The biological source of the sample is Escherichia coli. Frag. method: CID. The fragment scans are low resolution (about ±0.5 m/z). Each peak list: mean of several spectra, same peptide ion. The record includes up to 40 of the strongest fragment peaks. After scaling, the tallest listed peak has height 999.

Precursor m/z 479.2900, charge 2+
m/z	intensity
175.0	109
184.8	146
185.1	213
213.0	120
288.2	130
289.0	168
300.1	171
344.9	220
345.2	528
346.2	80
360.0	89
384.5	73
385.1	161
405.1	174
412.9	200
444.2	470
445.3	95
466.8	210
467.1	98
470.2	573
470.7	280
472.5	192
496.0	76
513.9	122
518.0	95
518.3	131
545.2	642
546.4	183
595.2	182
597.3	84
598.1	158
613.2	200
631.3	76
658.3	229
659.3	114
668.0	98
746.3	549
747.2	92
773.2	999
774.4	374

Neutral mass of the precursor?
Neutral mass = 2 × (m/z − 1.00728) = 956.565 Da.

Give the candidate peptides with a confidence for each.
1. LADLTVGLR [very strong]

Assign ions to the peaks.
y1	175.0
b2	185.1
y2	288.2
b3	300.1
y3	345.2
y4	444.2
y4 M+1	445.3
p-H2O++	470.2
b5-H2O	496.0
y5	545.2
b6-H2O	595.2
b6	613.2
y6	658.3
y6 M+1	659.3
y7	773.2